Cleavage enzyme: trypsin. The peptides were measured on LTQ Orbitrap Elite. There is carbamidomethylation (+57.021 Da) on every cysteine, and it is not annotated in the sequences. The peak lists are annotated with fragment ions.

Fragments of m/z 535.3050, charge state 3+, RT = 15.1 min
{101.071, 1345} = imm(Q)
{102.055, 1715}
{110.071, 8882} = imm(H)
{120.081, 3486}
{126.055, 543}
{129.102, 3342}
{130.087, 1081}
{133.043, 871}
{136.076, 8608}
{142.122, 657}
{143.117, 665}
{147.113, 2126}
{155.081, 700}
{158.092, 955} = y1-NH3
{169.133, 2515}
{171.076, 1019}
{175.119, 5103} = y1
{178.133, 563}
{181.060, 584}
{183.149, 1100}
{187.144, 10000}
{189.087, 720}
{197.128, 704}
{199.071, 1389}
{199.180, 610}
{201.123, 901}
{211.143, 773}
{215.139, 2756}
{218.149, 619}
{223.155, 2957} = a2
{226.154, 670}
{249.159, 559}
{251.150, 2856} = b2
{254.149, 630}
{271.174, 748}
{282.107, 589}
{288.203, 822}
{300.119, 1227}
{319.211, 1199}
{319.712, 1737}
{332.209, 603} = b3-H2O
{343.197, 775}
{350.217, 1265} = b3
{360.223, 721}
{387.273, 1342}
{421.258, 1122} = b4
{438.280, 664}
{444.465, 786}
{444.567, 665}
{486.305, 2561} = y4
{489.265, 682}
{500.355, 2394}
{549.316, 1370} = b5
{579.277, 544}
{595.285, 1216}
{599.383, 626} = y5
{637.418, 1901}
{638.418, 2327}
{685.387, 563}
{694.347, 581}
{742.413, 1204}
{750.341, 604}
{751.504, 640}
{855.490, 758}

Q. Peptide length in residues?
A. 14 residues long.

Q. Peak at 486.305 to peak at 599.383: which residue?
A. A difference of 113.078 is observed; it matches leucine or isoleucine (L/I), residue mass 113.084.

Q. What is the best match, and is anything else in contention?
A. HIVAQVNDQLPLTR, near certain, 98%

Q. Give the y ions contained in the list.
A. y1, y4 and y5.

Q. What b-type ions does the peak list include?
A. b2, b3, b4 and b5.